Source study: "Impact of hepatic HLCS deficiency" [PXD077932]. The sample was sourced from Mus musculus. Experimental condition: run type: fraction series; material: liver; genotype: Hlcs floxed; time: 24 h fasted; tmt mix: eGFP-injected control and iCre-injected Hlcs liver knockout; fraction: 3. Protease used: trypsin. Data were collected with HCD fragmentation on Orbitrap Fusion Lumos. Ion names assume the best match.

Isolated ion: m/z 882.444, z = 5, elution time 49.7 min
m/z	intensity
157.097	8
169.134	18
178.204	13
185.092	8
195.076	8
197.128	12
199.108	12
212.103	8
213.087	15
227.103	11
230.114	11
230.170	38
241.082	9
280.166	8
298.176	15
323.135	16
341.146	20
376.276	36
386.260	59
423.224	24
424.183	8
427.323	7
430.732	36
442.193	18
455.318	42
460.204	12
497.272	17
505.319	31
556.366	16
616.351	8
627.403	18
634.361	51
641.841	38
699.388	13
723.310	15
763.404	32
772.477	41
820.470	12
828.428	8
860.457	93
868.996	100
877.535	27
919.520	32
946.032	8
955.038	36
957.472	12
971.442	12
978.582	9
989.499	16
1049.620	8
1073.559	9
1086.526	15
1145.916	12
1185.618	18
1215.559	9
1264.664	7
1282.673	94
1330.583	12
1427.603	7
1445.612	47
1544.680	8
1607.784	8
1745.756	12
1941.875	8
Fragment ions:
- 376.276: y1 +K(+229.16)
- 505.319: y2 +E
- 634.361: y3 +E
- 763.404: y4 +E
- 860.457: y5 +P
- 430.732: y5 2+
- 989.499: y6 +E
- 1185.618: y8 +PV
- 1282.673: y9 +P
- 641.841: y9 2+
- 820.470: y10 2+ +K(+229.16)
- 868.996: y11 2+ +P
- 919.520: y12 2+ +T
- 955.038: y13 2+ +A
- 460.204: b4
- 616.351: y3-H2O
- 1264.664: y9-H2O
- 946.032: y13-H2O 2+
- 213.087: b2-H2O
- 341.146: b3-H2O
- 442.193: b4-H2O
- 169.134: int PV-CO
- 197.128: int PV
- 199.108: int TP
- 212.103: int TQ-H2O
- 227.103: int EP
- 230.114: int TQ
- 280.166: int TPV-H2O
- 298.176: int TPV
- 423.224: int PPVE
- 427.323: int PK(+229.16)-CO
- 455.318: int PK(+229.16)
- 497.272: int PVTAQ
- 556.366: int TPK(+229.16)
- 627.403: int ATPK(+229.16)
- 699.388: int PK(+229.16)ED
- 828.428: int PK(+229.16)EDE
- 877.535: int PK(+229.16)PPVE
- 957.472: int PK(+229.16)EDEE
- 230.170: cleaved tag
Sequences that fit:
  ETQTPVTAQPK(+229.16)EDEEEEDDVATPK(+229.16)PPVEPEEEK(+229.16) - 90%
Modifications: a TMT 6/10/11-plex tag on K11, a TMT 6/10/11-plex tag on K24 and a TMT 6/10/11-plex tag on K33 | Calculated mass: 4407.1949 Da | Share of listed intensity explained: 74% | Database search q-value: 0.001 | Protein match: Cytoplasmic dynein 1 intermediate chain 2 (Dync1i2, O88487) | Residues: 133-165 | Species: Mus musculus | Neutral mass: 4407.184 Da | Residues whose order the peaks leave open: E1-T4, P5-V20, P26-V27